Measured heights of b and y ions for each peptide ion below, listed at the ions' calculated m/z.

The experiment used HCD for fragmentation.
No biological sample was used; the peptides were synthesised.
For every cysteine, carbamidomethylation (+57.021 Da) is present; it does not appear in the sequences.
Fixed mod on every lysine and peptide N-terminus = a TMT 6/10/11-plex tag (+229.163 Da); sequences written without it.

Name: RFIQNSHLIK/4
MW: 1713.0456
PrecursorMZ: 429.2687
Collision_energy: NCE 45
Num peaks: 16
193.64 15 b1++
267.17 9 b2++
323.72 8 b3++
376.28 100 y1+
386.27 13 b1+
387.74 40 b4++
444.77 55 b5++
488.28 13 b6++
489.36 66 y2+
533.34 7 b2+
556.81 2 b7++
602.44 13 y3+
646.42 12 b3+
774.48 15 b4+
888.53 16 b5+
975.56 7 b6+

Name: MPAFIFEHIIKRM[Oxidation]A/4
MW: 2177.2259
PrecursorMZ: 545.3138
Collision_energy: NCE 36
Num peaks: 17
361.21 33 b1+
371.90 12 y7+++
414.91 3 y8+++
432.27 8 y5++
463.93 9 y9+++
488.81 13 y6++
501.63 3 y10+++
529.30 83 b3+
557.34 30 y7++
601.82 3 b8++
621.86 28 y8++
676.37 100 b4+
695.40 61 y9++
751.94 11 y10++
789.45 34 b5+
936.52 4 b6+
1065.56 5 b7+

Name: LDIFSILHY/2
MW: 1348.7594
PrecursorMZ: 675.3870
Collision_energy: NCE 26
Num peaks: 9
319.14 44 y2+
432.22 10 y3+
571.37 16 b3+
584.85 52 b8++
718.43 3 b4+
779.41 8 y6+
805.47 16 b5+
918.55 44 b6+
1031.63 100 b7+

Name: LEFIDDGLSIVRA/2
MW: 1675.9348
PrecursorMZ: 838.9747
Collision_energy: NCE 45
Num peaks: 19
246.16 12 y2+
343.25 59 b1+
345.22 10 y3+
458.31 3 y4+
472.30 98 b2+
545.34 7 y5+
619.37 67 b3+
658.42 3 y6+
715.45 100 y7+
732.45 22 b4+
847.48 26 b5+
945.50 7 y9+
962.50 30 b6+
1019.52 42 b7+
1058.58 4 y10+
1132.61 8 b8+
1205.65 5 y11+
1219.64 6 b9+
1334.70 3 y12+

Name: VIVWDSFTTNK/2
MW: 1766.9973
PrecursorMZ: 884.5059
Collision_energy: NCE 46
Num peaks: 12
329.24 100 b1+
376.28 13 y1+
442.32 59 b2+
490.32 9 y2+
541.39 19 b3+
591.37 6 y3+
692.41 5 y4+
727.47 2 b4+
839.48 2 y5+
842.50 9 b5+
926.51 3 y6+
929.53 2 b6+

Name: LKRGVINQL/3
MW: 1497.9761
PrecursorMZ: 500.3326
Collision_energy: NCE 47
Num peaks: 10
132.10 100 y1+
343.25 46 b1+
350.76 65 b2++
428.81 42 b3++
457.32 65 b4++
506.86 85 b5++
563.40 54 b6++
620.42 85 b7++
684.45 15 b8++
700.51 12 b2+

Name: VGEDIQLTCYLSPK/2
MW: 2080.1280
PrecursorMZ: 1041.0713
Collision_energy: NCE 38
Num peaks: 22
329.24 18 b1+
376.28 23 y1+
386.26 8 b2+
473.33 100 y2+
515.30 12 b3+
560.36 34 y3+
630.33 72 b4+
673.44 9 y4+
743.41 15 b5+
836.51 5 y5+
871.47 30 b6+
984.56 13 b7+
996.54 5 y6+
1085.60 6 b8+
1097.59 5 y7+
1210.67 3 y8+
1245.63 5 b9+
1338.73 2 y9+
1408.70 5 b10+
1451.81 1 y10+
1521.78 3 b11+
1608.81 2 b12+

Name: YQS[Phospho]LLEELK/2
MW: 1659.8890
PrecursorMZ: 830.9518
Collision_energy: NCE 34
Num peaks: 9
376.28 100 y1+
393.23 93 b1+
489.36 64 y2+
521.29 74 b2+
618.40 57 y3+
747.45 58 y4+
860.53 41 y5+
914.46 11 b5+
973.61 34 y6+